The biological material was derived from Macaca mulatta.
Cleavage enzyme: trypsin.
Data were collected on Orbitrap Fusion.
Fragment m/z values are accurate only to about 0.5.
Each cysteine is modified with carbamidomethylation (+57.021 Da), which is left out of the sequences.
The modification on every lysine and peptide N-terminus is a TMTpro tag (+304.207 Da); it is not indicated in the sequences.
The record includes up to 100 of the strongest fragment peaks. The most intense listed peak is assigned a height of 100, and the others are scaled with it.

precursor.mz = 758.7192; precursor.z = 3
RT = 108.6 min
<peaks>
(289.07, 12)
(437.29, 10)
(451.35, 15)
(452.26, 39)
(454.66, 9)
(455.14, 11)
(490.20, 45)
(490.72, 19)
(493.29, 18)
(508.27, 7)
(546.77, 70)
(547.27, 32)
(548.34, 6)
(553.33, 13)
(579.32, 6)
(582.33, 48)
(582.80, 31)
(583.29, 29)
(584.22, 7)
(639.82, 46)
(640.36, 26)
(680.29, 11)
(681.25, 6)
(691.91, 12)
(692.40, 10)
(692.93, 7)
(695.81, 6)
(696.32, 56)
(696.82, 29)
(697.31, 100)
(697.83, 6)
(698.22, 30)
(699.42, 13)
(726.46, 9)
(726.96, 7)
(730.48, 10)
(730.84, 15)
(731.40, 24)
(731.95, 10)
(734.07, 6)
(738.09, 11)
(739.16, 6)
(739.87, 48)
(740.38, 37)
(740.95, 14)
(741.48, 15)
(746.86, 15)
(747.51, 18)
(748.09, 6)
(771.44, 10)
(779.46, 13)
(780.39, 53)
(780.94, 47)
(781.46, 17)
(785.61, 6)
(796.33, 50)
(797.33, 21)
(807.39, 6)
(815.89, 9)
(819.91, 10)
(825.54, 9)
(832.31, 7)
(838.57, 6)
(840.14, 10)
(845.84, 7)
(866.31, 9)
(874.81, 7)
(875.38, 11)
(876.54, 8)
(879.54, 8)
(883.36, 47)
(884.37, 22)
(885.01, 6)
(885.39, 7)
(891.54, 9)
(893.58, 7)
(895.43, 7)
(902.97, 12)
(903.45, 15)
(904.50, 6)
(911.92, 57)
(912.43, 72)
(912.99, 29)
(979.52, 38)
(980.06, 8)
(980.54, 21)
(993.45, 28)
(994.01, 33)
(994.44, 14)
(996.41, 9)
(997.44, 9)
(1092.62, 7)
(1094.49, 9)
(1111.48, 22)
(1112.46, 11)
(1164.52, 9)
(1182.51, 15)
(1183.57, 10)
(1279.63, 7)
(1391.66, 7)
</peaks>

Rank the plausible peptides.
TFPEEAIADLSVNMYNR
Certainty: 0.99

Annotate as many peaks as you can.
y2 at 289.07 | y3 at 452.26 | y4 at 583.29 | y5 at 697.31 | y6 at 796.33 | y7 at 883.36 | y8 at 996.41 | y9 at 1111.48 | y10 at 1182.51 | b2 at 553.33 | b4 at 779.46 | b6 at 979.52 | b7 at 1092.62 | b8²⁺ at 582.33 | b9²⁺ at 639.82 | b10 at 1391.66 | b10²⁺ at 696.32 | b11²⁺ at 739.87 | b14²⁺ at 912.43 | b15²⁺ at 993.45 | y5-NH3 at 680.29 | y9-NH3 at 1094.49 | y10-H2O at 1164.52 | b11-H2O²⁺ at 730.84 | b12-H2O²⁺ at 780.39 | b14-H2O²⁺ at 902.97 | y4 iso1 at 584.22 | y6 iso1 at 797.33 | y7 iso1 at 884.37 | y9 iso1 at 1112.46 | y10 iso1 at 1183.57

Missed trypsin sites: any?
There are none.